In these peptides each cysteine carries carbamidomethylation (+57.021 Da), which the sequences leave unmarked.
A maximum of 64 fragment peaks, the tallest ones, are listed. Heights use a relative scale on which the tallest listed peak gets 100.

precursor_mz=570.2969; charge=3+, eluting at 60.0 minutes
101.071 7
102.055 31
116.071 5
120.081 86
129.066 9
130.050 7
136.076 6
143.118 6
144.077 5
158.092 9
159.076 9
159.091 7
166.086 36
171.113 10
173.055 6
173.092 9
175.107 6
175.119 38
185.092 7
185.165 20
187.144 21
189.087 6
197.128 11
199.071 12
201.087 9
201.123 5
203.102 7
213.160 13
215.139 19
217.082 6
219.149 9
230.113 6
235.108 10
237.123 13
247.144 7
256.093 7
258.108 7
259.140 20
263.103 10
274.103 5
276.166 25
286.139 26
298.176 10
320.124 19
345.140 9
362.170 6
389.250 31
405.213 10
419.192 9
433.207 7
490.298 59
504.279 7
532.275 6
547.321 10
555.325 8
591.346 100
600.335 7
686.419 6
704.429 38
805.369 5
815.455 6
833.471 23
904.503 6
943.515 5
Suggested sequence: IGDFVDTGAELTTITR (0.99)
Formula: C74H121N19O27; Precursor error: +0.5 ppm; Share of listed intensity explained: 84%; Cleavages seen: 12 of 15; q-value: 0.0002; Protein match: Secretion protein HlyD (Synpcc7942_2368, Q31KM1); Position in protein: 195-210; Organism: Synechococcus elongatus; Precursor neutral mass: 1707.869 Da; Residues whose order the peaks leave open: I1-G2, D6-G8
Explained peaks: 175.12 = y1 +R, 276.17 = y2 +T, 389.25 = y3 +I, 490.30 = y4 +T, 591.35 = y5 +T, 704.43 = y6 +L, 833.47 = y7 +E, 904.50 = y8 +A, 171.11 = b2 +IG, 286.14 = b3 +D, 433.21 = b4 +F, 532.28 = b5 +V, 805.37 = b8 +DTG, 158.09 = y1-NH3, 259.14 = y2-NH3, 686.42 = y6-H2O, 815.46 = y7-H2O, 943.52 = y9-H2O, 143.12 = a2, 405.21 = a4, 504.28 = a5, 101.07 = internal-GA-CO, 129.07 = internal-GA, 159.08 = internal-TG, 173.06 = internal-GD, 173.09 = internal-AE-CO, 175.11 = internal-TT-CO, 185.09 = internal-TT-H2O, 187.14 = internal-LT-CO, 189.09 = internal-DT-CO, 197.13 = internal-LT-H2O, 199.07 = internal-DT-H2O, 201.09 = internal-AE, 203.10 = internal-TT, 215.14 = internal-LT, 217.08 = internal-DT, 219.15 = internal-FV-CO, 230.11 = internal-TGA, 235.11 = internal-DF-CO, 247.14 = internal-FV, 256.09 = internal-DTG-H2O, 258.11 = internal-GAE, 263.10 = internal-DF, 274.10 = internal-DTG, 320.12 = internal-GDF, 345.14 = internal-DTGA, 362.17 = internal-DFV, 419.19 = internal-GDFV, 102.06 = imm. E, 120.08 = imm. F

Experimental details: The biological material was derived from Synechococcus elongatus PCC 7942 = FACHB-805. Proteins were cut into peptides with trypsin. Acquisition was done on Q Exactive.